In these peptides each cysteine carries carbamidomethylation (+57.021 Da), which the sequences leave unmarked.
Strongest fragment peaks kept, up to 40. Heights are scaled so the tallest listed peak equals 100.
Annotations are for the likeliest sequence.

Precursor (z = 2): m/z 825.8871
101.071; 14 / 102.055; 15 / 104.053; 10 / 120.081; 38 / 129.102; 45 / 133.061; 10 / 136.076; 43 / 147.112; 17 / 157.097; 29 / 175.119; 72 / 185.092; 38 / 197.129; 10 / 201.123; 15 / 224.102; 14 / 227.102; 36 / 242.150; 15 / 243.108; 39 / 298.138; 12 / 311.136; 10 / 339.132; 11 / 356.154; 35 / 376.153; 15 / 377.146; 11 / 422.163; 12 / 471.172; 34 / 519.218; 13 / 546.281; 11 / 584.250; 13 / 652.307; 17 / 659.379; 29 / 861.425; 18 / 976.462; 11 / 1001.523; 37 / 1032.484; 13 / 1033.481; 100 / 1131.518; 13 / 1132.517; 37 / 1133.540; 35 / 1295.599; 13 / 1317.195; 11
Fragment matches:
immonium E 102.055
immonium Y 136.076
a2 157.097
y1 175.119
b2 185.092
b3-H2O 224.102
b4-NH3 339.132
b4 356.154
int SGNY 422.163
b5 519.218
y4 546.281
y5 659.379
y7 861.425
y8 976.462
y9 1033.481
y11 1295.599
Hits:
#1 PSGNYVGDSDLQ(deam)LER: almost certain, 99%
Mods: deamidation on Q12
Chemical formula: C69H107N19O28
Mass error: +3.8 ppm
Bonds covered: 9 of 14
Taxon: Homo sapiens
Neutral mass: 1649.760 Da
Residues the ladder does not order: P1-S2, G3-N4, S9-D10, Q12-E14

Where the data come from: Sample: Homo sapiens. Recorded for this sample: run type: fraction series; material: post-mortem brain tissue; clinical group: dementia; fraction: ERLIC fraction 14. Fragmentation | HCD.